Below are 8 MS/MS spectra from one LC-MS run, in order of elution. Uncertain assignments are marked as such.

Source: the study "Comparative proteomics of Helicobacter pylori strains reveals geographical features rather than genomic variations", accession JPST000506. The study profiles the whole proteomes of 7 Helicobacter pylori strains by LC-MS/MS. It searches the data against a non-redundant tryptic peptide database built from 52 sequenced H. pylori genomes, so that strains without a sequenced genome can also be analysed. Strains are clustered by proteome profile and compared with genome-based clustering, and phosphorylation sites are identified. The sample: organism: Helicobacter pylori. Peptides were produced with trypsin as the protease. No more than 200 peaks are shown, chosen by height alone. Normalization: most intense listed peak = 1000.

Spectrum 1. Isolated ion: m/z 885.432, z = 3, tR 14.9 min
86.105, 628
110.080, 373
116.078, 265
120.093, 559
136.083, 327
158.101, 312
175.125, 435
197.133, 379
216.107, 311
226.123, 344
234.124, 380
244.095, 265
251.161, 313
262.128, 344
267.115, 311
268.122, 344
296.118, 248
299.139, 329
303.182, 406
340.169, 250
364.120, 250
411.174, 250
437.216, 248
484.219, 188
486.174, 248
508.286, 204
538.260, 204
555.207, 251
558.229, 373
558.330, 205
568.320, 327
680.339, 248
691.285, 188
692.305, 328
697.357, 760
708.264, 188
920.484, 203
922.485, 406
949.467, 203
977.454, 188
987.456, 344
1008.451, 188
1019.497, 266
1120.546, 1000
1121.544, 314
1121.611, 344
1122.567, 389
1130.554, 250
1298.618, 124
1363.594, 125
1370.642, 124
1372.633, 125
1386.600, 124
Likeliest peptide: none found

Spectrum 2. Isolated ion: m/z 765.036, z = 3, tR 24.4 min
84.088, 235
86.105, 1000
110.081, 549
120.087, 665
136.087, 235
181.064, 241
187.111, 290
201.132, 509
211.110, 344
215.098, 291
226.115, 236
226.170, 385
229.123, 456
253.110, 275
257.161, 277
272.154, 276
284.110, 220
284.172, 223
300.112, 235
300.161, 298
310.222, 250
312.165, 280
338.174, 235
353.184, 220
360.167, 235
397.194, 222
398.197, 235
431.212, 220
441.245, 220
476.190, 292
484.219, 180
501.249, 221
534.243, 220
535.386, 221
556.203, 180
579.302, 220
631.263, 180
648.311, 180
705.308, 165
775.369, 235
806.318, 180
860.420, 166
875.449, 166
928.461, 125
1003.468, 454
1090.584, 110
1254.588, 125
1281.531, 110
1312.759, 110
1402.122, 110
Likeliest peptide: no confident match

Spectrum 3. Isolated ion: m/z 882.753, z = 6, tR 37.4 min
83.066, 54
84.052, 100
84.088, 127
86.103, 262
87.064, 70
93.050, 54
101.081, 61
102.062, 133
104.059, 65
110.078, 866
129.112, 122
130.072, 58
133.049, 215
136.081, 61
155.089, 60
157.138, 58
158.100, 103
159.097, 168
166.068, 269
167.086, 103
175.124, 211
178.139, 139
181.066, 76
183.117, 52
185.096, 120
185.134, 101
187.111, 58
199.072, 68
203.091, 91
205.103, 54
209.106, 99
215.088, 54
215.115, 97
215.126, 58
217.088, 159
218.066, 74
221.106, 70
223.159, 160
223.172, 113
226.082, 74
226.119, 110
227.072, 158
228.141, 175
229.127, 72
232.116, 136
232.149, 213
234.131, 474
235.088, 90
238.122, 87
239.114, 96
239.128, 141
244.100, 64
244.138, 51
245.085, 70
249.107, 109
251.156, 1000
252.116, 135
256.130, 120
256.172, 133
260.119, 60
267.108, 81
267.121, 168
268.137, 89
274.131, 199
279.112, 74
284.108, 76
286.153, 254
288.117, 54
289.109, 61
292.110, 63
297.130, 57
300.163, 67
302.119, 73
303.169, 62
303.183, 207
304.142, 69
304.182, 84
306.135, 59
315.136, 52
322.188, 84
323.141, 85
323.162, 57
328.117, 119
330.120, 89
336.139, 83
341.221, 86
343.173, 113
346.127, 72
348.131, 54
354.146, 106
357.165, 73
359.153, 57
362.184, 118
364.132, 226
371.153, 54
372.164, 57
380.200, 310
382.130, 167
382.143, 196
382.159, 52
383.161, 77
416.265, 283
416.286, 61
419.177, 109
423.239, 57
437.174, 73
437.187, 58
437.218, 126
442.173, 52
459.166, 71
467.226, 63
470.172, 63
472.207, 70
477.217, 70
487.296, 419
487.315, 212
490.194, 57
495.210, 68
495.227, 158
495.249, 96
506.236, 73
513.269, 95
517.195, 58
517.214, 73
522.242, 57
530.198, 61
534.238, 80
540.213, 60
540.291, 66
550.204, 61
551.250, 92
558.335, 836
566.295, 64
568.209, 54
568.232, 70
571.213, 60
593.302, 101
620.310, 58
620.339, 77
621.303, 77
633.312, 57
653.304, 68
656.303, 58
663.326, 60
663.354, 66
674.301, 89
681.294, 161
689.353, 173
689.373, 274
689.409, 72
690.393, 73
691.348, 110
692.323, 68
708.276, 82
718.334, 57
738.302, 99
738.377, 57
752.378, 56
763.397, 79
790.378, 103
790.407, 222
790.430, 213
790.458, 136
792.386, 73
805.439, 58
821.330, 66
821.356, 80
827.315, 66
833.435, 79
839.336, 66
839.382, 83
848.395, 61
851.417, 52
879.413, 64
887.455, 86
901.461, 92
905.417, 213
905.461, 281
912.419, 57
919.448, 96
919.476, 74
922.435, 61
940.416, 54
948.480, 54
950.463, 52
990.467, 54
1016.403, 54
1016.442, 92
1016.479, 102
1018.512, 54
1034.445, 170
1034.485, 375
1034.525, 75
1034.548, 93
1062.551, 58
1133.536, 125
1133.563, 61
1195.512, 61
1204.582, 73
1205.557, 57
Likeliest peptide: unknown

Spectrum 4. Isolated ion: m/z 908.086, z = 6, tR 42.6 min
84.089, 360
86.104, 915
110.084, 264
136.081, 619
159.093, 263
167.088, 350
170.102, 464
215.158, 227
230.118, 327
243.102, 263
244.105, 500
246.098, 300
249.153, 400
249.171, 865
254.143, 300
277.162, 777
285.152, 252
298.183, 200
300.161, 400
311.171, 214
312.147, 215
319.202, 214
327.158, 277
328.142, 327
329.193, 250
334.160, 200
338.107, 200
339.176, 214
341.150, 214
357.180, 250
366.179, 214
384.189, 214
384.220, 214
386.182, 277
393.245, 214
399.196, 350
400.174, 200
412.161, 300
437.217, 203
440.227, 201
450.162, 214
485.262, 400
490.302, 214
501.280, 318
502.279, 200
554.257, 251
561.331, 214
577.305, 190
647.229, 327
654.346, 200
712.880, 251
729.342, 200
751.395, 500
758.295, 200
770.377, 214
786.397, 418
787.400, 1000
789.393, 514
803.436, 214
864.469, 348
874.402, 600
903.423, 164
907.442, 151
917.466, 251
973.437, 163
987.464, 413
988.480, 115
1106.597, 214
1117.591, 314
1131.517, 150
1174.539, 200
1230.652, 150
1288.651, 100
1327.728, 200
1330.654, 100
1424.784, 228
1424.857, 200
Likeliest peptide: not identified

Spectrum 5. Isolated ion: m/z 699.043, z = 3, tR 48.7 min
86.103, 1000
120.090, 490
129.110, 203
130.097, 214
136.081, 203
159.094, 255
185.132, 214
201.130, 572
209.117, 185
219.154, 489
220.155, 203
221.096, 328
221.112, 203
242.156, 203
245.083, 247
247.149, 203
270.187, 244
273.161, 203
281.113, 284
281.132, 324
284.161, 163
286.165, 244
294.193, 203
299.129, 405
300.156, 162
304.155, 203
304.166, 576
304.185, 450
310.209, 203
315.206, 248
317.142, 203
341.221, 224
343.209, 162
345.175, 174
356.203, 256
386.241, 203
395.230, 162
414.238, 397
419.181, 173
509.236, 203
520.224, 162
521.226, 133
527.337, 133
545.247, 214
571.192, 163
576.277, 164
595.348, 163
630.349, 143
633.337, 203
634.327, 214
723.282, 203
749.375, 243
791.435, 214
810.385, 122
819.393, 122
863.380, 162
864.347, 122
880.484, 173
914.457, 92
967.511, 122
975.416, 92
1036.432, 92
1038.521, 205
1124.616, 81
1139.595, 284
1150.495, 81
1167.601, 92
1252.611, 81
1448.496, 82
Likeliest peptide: no reliable match

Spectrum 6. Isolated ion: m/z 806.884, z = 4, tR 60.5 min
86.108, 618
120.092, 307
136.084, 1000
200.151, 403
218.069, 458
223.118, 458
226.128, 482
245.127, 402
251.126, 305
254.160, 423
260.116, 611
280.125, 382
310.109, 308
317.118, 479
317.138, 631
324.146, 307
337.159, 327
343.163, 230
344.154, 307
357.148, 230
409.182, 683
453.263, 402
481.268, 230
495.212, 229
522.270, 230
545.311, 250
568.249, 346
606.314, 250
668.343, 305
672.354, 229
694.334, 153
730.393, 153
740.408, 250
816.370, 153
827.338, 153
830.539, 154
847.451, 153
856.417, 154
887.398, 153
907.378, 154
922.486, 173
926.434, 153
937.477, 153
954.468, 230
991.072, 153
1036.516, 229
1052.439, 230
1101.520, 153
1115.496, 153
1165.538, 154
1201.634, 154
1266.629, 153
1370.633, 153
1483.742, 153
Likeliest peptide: not identified

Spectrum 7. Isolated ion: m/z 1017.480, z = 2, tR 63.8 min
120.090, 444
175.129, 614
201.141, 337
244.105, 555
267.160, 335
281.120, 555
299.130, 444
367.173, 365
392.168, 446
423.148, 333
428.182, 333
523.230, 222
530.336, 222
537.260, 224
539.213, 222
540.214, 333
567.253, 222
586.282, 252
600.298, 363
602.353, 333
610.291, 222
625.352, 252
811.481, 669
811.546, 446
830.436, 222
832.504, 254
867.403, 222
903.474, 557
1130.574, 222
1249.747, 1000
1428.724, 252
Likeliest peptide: unassigned

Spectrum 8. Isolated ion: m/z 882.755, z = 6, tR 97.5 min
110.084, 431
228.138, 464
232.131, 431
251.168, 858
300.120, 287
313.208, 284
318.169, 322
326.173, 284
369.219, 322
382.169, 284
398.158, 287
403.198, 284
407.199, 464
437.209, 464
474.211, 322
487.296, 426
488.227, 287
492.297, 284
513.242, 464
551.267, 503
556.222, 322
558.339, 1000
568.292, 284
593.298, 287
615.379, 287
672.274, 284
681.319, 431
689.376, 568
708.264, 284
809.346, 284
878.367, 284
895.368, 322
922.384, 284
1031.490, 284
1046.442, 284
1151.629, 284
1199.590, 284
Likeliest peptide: not identified